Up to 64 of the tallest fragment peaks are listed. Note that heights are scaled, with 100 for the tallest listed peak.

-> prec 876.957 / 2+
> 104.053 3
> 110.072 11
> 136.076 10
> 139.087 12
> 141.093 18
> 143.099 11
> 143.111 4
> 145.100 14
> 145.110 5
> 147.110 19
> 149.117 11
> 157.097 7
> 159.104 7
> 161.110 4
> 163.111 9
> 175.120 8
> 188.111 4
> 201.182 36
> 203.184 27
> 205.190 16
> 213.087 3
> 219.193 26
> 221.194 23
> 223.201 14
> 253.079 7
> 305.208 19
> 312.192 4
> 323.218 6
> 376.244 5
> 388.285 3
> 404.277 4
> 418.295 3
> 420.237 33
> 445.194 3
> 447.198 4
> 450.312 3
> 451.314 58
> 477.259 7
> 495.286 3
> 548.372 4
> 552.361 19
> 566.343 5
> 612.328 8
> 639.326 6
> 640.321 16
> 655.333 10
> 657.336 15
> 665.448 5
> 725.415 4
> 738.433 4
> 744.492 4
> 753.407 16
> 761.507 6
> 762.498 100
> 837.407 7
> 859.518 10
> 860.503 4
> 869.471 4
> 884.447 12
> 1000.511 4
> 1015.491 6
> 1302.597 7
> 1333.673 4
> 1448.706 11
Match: (+304.21)-DGYLMMTADK(+304.21) (firm)
Elemental formula: C62[13C]14H125N17[15N]2O23S2
Bond coverage: 8 of 9
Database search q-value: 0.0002
Protein: Protein mesh (C7M84_003489, A0A423TMW9)
Measured neutral mass: 1751.899 Da
Order not fixed by the main ion series: T7-A8
Peak labels:
451.31: y1
566.34: y2
738.43: y4
869.47: y5
1000.51: y6
1333.67: y9
420.24: b1
477.26: b2
640.32: b3
753.41: b4
884.45: b5
1015.49: b6
1302.60: b9
612.33: a3
725.42: a4
104.05: imm. M
136.08: imm. Y

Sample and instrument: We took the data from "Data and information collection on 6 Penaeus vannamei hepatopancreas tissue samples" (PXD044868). This one is from Penaeus vannamei. Sample conditions: material: hepatopancreas; treatment: white spot syndrome virus infection; time: 12 h post infection. Proteolysis: trypsin. Measurements were performed with Q Exactive HF as the instrument.